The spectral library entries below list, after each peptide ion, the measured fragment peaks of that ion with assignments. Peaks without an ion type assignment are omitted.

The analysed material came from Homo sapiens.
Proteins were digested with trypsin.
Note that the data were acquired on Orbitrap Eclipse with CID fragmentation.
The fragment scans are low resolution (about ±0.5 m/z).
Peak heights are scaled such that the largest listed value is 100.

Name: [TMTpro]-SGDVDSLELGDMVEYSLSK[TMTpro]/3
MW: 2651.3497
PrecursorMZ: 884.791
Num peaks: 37
451.35 52 y1
452.27 11 y1 isotope
538.35 90 y2
539.40 19 y2 isotope
610.70 11 b9²⁺
651.45 24 y3
652.42 6 y3 isotope
663.46 5 b4
696.97 16 b11²⁺
720.47 7 y4-H2O
738.51 25 y4
739.55 7 y4 isotope
762.56 34 b12²⁺
803.08 11 b13-H2O²⁺
812.10 89 b13²⁺
867.55 12 b14-H2O²⁺
901.55 15 y5
902.49 6 y5 isotope
958.16 71 b15²⁺
978.45 15 b7
979.53 7 b7 isotope
992.65 47 b16-H2O²⁺
1001.70 30 b16²⁺
1030.59 18 y6
1031.62 6 y6 isotope
1049.23 100 b17-H2O²⁺
1058.12 10 b17²⁺
1092.64 7 b18-H2O²⁺
1101.77 75 b18²⁺
1107.58 15 b8
1108.66 7 b8 isotope
1220.69 17 b9
1221.65 9 b9 isotope
1392.65 7 b11
1523.76 6 b12
1622.86 9 b13
1623.83 6 b13 isotope
Est. probability: 99%

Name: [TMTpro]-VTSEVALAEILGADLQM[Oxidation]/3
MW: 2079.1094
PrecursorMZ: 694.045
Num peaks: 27
294.12 3 y2
407.20 2 y3
502.90 16 b7²⁺
522.21 10 y4
523.25 3 y4 isotope
538.40 27 b8²⁺
575.19 3 y5-H2O
593.25 17 y5
594.23 5 y5 isotope
602.96 65 b9²⁺
632.22 4 y6-H2O
650.21 67 y6
651.25 21 y6 isotope
659.55 100 b10²⁺
716.06 60 b11²⁺
744.57 46 b12²⁺
763.32 11 y7
764.35 4 y7 isotope
780.08 39 b13²⁺
837.59 6 b14²⁺
876.30 3 y8
891.47 4 b6
892.44 2 b6 isotope
894.16 24 b15²⁺
1004.56 4 b7
1005.44 4 y9
1075.58 2 b8
Est. probability: 99%

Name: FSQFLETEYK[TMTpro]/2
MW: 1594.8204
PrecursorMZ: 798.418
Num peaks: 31
451.30 42 y1
452.31 11 y1 isotope
510.21 4 b4
595.34 3 a5
605.25 3 b5-H2O
606.31 4 b5-NH3
614.38 100 y2
615.36 37 y2 isotope
623.31 12 b5
734.35 5 b6-H2O
735.33 6 b6-NH3
743.43 24 y3
744.42 11 y3 isotope
752.36 17 b6
789.65 9 precursor-H2O²⁺
835.39 6 b7-H2O
844.47 38 y4
845.46 21 y4 isotope
853.40 8 b7
955.45 6 y5-H2O
964.43 20 b8-H2O
973.47 28 y5
974.49 19 y5 isotope
982.42 31 b8
1086.60 9 y6
1087.54 8 y6 isotope
1127.47 7 b9-H2O
1128.46 9 b9-NH3
1129.43 4 b9-NH3 isotope
1145.43 18 b9
1233.58 4 y7
Est. probability: 99%